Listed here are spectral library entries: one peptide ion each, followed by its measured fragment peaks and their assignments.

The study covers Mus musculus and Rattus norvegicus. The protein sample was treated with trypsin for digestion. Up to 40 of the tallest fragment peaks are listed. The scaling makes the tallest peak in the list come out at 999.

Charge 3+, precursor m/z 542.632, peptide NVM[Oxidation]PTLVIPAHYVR
(101.07 84)
(102.06 69)
(110.07 188) imm. H
(120.08 134)
(127.09 110)
(129.10 175)
(136.08 137) imm. Y
(141.10 111) internal PA-CO
(157.13 101)
(159.09 89)
(169.10 97) internal PA
(171.11 108)
(175.12 220) y1
(181.10 170)
(183.11 145)
(186.12 425) a2
(201.12 115)
(212.04 97)
(214.12 140) b2
(245.10 94) internal M[Oxidation]P
(287.66 76) y4(2+)
(297.16 96) b3-CH4SO
(312.19 122) internal PTL
(361.15 105) b3
(371.70 161) y6(2+)
(383.26 85)
(411.26 155) internal PTLV
(437.25 75) y3
(568.28 73)
(585.30 123)
(645.35 75) y5
(692.41 75)
(742.40 999) y6
(815.41 129)
(815.90 84)
(855.48 250) y7
(954.55 156) y8
(972.53 74)
(1067.62 89) y9
(1110.56 115)
Confidence in the match: confident, 99%

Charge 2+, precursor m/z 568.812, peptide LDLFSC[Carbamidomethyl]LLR
(101.93 66)
(120.08 282) imm. F
(165.63 73)
(175.12 215) y1
(183.11 124)
(201.12 285) a2
(215.75 80)
(229.12 510) b2
(233.17 112) internal LF-CO
(261.16 84) internal LF
(294.27 66)
(404.65 71)
(468.80 74)
(561.32 185) y4
(648.35 903) y5
(795.42 999) y6
(889.11 78)
(908.50 523) y7
(1023.53 381) y8
Confidence in the match: confident, 99%

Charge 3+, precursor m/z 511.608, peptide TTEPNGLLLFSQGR
(114.93 69)
(120.08 735) imm. F
(129.10 63)
(130.09 82)
(136.08 60)
(175.12 132) y1
(185.09 130) b2-H2O
(186.93 70)
(188.01 55)
(199.18 70)
(211.80 106)
(212.10 114) internal PN
(232.14 85) y2
(233.17 63)
(269.13 171) internal PNG
(323.14 89)
(337.19 63)
(354.21 80)
(360.20 82) y3
(380.16 74)
(382.21 129) internal PNGL
(413.18 81)
(447.23 643) y4
(548.37 80)
(566.30 67)
(594.30 999) y5
(600.26 119) b6
(677.33 116)
(707.39 478) y6
(713.34 107)
(805.36 65)
(820.47 241) y7
Confidence in the match: confident, 99%